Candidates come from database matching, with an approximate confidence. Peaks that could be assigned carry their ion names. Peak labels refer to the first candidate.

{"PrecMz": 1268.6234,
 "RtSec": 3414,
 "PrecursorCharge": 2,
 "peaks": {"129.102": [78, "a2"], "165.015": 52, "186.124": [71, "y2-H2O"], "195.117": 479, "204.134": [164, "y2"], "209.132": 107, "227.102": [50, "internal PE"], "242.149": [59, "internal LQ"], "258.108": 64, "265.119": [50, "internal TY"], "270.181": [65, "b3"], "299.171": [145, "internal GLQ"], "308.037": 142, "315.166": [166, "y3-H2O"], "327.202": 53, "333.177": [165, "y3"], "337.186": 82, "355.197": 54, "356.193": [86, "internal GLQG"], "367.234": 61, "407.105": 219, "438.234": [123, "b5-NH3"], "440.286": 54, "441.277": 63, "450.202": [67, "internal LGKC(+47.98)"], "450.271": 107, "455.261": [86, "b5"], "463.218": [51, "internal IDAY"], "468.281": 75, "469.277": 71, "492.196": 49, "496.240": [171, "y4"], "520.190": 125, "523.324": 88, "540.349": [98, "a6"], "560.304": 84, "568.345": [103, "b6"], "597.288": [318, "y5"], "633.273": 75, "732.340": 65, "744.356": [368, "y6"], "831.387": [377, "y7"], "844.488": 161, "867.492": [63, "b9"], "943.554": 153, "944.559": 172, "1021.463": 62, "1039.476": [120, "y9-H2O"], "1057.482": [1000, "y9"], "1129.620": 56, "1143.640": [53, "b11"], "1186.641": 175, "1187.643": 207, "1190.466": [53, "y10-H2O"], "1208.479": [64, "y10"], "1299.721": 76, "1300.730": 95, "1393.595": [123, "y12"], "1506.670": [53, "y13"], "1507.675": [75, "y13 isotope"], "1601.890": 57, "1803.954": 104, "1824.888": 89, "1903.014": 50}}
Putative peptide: VGLQGIIDAYLGKC(+47.98)PESFTYEGK (high)
Modified residues: trioxidation on C14; Molecular formula: C113H174N26O38S; Monoisotopic mass: 2535.2203 Da; Bonds covered: 14 of 22; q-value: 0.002; Residues the ladder does not order: V1-L3, Q4-G5, I7-A9, G12-K13, P15-E16, G22-K23

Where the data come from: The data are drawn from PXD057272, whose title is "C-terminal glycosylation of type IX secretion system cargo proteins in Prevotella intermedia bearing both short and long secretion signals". Taxon: Prevotella intermedia ATCC 25611 = DSM 20706. Recorded for this sample: strain: ATCC 25611; medium: brain-heart infusion and tryptic soy broth with hemin, vitamin K and cysteine; time: 24 h growth. The proteins were cleaved with trypsin. MS/MS acquired on Orbitrap Fusion Lumos.